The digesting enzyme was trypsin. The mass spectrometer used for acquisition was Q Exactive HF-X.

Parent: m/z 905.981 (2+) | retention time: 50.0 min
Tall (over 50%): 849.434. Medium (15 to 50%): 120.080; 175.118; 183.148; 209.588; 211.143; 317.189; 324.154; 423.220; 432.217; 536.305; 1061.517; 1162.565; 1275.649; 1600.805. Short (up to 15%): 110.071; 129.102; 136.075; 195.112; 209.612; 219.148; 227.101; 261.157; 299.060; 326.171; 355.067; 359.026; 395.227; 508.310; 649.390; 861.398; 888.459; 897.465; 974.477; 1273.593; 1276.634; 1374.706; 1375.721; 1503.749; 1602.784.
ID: IPPEVLTSLNSIDDAAR
Estimated probability: 99%
Bond coverage: 12 of 16
Precursor neutral mass: 1809.947 Da
Order taken from the database: N10-D13
Labelled peaks: 175.118 y1 | 183.148 a2 | 195.112 int(PP) | 211.143 b2 | 227.101 int(PE) | 317.189 y3 | 324.154 int(PPE) | 326.171 int(PEV) | 423.220 int(PPEV) | 432.217 y4 | 508.310 a5 | 536.305 b5 | 649.390 b6 | 849.434 y16²⁺ | 861.398 y8 | 897.465 parent-NH3²⁺ | 974.477 y9 | 1061.517 y10 | 1162.565 y11 | 1275.649 y12 | 1374.706 y13 | 1375.721 y13 M+1 | 1503.749 y14 | 1600.805 y15